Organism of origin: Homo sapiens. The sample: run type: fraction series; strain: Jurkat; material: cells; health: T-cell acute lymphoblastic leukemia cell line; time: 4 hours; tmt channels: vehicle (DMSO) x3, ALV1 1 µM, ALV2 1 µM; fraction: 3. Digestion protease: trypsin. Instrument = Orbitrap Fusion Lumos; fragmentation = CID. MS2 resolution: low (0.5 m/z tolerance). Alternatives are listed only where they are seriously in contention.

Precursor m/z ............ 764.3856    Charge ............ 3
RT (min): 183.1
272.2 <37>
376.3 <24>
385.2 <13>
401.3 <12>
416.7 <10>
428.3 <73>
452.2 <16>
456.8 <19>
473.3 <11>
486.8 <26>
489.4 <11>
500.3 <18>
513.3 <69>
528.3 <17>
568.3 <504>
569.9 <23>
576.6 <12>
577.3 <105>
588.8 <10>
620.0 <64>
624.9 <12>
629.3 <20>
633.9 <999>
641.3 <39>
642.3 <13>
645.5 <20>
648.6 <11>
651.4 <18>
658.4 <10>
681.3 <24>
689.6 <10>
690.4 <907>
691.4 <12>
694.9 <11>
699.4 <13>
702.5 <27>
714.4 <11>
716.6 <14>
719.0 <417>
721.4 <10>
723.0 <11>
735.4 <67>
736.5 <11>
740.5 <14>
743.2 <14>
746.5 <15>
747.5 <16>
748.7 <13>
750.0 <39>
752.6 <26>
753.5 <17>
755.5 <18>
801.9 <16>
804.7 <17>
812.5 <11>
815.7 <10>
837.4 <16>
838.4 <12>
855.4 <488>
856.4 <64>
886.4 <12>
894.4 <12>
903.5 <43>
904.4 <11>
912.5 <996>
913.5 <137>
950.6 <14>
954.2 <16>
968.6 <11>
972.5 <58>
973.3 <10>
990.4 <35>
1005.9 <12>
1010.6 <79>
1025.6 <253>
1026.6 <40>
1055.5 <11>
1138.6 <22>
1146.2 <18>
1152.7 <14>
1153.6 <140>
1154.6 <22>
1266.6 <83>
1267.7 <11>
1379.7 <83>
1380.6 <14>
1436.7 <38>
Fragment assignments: 272.2 [y2]; 855.4 [y7]; 428.3 [y7^2]; 912.5 [y8]; 1025.6 [y9]; 513.3 [y9^2]; 1138.6 [y10]; 569.9 [y10^2]; 735.4 [b4]; 903.5 [b6]; 990.4 [b7]; 1153.6 [b8]; 577.3 [b8^2]; 1266.6 [b9]; 633.9 [b9^2]; 1379.7 [b10]; 690.4 [b10^2]; 1436.7 [b11]; 719.0 [b11^2]; 1010.6 [b16^2]; 972.5 [b7-H2O]; 681.3 [b10-H2O^2]; 736.5 [b4 M+1]; 856.4 [y7 M+1]; 904.4 [b6 M+1]; 913.5 [y8 M+1]; 973.3 [b7-H2O M+1]; 1026.6 [y9 M+1]; 1154.6 [b8 M+1]; 1267.7 [b9 M+1]; 1380.6 [b10 M+1]
Ranking:
1) (tmt)-DQFDPASYIIGPEEDLPR (prob. 99%)
Modifications: a TMT 6/10/11-plex tag on the N-terminus; Formula: C100[13C]4H156N23[15N]O34; Precursor error: +1.3 ppm; Cleavages seen: 8 of 17; Protein: GATA zinc finger domain-containing protein 1 (GATAD1, Q8WUU5); Residues: 197-214; Species: Homo sapiens; Precursor neutral mass: 2290.135 Da